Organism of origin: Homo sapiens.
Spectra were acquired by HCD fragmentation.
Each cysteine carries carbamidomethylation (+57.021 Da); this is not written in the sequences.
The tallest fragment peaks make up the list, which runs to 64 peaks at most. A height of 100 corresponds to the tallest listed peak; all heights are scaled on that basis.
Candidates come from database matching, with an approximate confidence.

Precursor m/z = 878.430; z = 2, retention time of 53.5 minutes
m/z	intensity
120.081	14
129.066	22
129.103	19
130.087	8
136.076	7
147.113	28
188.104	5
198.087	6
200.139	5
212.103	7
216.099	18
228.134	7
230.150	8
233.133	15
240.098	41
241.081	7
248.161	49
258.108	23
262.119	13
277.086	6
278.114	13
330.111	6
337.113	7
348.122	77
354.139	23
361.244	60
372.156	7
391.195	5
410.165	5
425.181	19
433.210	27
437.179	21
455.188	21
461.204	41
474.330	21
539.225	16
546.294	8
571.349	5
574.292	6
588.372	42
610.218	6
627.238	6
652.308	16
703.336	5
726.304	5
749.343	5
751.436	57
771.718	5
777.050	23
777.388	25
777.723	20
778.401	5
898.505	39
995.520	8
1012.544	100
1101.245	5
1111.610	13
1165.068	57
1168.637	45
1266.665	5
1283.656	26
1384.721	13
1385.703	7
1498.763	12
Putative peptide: EQNTDGVNFYNILTK
How sure: 99%
PTMs: none; Explained intensity: 65%; Protein match: Retinoid-inducible serine carboxypeptidase (SCPEP1, Q9HB40); Protein positions: 261-275; Taxon: Homo sapiens; Precursor neutral mass: 1754.845 Da; Order not shown by the fragments: E1-Q2
What each peak is: 1012.544 (y8) | 361.244 (y3) | 751.436 (y6) | 248.161 (y2) | 1168.637 (y10) | 588.372 (y5) | 240.098 (b2-H2O) | 898.505 (y7) | 147.113 (y1) | 1283.656 (y11) | 354.139 (b3-H2O) | 258.108 (b2) | 474.330 (y4) | 455.188 (b4-H2O) | 425.181 (int NFY) | 129.103 (y1-H2O) | 216.099 (int NT) | 539.225 (int NFYN) | 120.081 (Imm-F) | 1111.610 (y9) | 1384.721 (y12) | 278.114 (int YN) | 262.119 (int NF) | 1498.763 (y13) | 130.087 (y1-NH3) | 230.150 (y2-H2O) | 995.520 (y8-NH3) | 241.081 (b2-NH3) | 136.076 (Imm-Y) | 228.134 (int NI) | 372.156 (b3) | 627.238 (b6-H2O) | 198.087 (int NT-H2O) | 391.195 (int YNI) | 200.139 (int NI-CO) | 726.304 (b7-H2O) | 188.104 (int NT-CO) | 571.349 (y5-NH3)